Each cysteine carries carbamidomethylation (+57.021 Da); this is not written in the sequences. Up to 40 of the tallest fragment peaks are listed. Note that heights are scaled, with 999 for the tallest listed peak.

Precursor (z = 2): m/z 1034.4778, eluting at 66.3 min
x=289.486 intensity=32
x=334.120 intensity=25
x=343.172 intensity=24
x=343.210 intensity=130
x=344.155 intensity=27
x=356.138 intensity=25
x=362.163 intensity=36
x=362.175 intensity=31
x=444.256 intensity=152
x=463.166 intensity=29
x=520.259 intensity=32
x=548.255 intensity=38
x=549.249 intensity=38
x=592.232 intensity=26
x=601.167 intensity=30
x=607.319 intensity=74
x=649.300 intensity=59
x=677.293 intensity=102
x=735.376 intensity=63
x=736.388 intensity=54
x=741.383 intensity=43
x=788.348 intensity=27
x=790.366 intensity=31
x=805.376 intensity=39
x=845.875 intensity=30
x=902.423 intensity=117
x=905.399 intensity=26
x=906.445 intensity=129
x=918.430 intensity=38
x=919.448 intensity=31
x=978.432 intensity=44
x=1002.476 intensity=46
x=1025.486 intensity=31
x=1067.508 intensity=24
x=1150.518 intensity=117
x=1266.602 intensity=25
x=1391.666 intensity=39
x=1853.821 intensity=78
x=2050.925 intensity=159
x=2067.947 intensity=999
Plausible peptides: {"LTM(ox)WEQLDEGNQYTPAR": 0.99}
Mods: oxidation on M3
Precursor error: +2.1 ppm
Share of listed intensity explained: 71%
Cleavages seen: 10 of 16
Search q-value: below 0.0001
From protein: Uncharacterized protein C119.09c (SPBC119.09c, O42901)
Order not shown by the fragments: L1-T2, Q6-L7, D8-E9, G10-N11, P15-R17
Ion assignments:
ion	m/z
y_3	343.21
b_3	362.18
y_4	444.26
M(ox)WE internal	463.17
a_4	520.26
b_4	548.26
y_5	607.32
a_5	649.30
b_5	677.29
y_6	735.38
y_8	906.45
b_7	918.43
precursor-CH4SO++	1002.48
precursor-H2O++	1025.49
y_10	1150.52
y_12	1391.67
y_15	1853.82
precursor	2067.95

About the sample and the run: Taxonomy: Schizosaccharomyces pombe 927. Sample details: material: mitochondria; extract: anti-cMyc immunoprecipitate. Proteins were digested with trypsin. For these measurements the instrument was timsTOF Pro.